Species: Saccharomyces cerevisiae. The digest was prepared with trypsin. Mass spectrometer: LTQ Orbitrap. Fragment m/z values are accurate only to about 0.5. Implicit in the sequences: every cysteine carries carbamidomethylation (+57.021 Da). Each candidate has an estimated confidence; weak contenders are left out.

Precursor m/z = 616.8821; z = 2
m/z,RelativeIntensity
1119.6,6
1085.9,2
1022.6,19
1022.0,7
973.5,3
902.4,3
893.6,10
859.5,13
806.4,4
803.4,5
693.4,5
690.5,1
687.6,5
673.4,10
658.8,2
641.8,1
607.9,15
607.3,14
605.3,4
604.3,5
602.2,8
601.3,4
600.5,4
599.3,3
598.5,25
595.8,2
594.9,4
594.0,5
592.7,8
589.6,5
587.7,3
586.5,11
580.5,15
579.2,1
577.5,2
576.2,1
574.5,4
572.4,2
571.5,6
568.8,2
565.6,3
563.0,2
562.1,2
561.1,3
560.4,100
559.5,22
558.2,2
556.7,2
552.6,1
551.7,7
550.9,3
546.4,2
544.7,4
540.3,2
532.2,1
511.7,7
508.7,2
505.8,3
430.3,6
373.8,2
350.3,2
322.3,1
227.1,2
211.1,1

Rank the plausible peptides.
* IPESLINSLIK(+6.02) (almost certain, 99%)

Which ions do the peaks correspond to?
- 540.3: b(5)+
- 560.4: y(10)++
- 580.5: y(5)+
- 607.9: parent-H2O++
- 693.4: y(6)+
- 893.6: y(8)+
- 1022.6: y(9)+

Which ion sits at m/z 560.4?
What appears at m/z 560.4 is y(10)++, namely the last 10 residues (PESLINSLIK), charge 2+.

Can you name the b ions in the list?
b5.

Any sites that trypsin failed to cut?
Zero.